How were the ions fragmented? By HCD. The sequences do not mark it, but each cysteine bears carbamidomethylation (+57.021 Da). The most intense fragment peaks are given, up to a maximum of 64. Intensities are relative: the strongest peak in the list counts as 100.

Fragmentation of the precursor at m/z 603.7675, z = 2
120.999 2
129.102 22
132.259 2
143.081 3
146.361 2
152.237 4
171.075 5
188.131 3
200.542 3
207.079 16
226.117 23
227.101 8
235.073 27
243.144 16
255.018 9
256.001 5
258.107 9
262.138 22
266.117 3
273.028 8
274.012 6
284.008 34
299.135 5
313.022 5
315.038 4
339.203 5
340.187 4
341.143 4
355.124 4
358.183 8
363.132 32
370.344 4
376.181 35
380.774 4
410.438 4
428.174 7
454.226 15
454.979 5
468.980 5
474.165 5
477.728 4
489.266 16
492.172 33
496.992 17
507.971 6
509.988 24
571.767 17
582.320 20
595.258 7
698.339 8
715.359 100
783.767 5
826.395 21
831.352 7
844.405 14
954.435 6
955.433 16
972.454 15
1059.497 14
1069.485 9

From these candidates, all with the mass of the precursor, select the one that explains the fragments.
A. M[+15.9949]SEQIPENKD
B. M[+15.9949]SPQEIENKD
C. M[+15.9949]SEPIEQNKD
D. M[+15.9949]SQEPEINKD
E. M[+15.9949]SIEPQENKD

D = M[+15.9949]SQEPEINKD.

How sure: almost certain
Assigned peaks: 171.075 b2-CH4SO+ | 207.079 a2+ | 227.101 int(EP) | 235.073 b2+ | 243.144 int(NK) | 258.107 int(QE) | 262.138 y2+ | 299.135 b3-CH4SO+ | 340.187 int(PEI) | 358.183 y6++ | 363.132 b3+ | 376.181 y3+ | 428.174 b4-CH4SO+ | 454.226 int(PEIN) | 474.165 b4-H2O+ | 477.728 y8-H2O++ | 489.266 y4+ | 492.172 b4+ | 571.767 p-CH4SO++ | 582.320 int(PEINK) | 595.258 p-NH3++ | 698.339 y6-NH3+ | 715.359 y6+ | 826.395 y7-H2O+ | 831.352 b7+ | 844.405 y7+ | 955.433 y8-NH3+ | 972.454 y8+ | 1059.497 y9+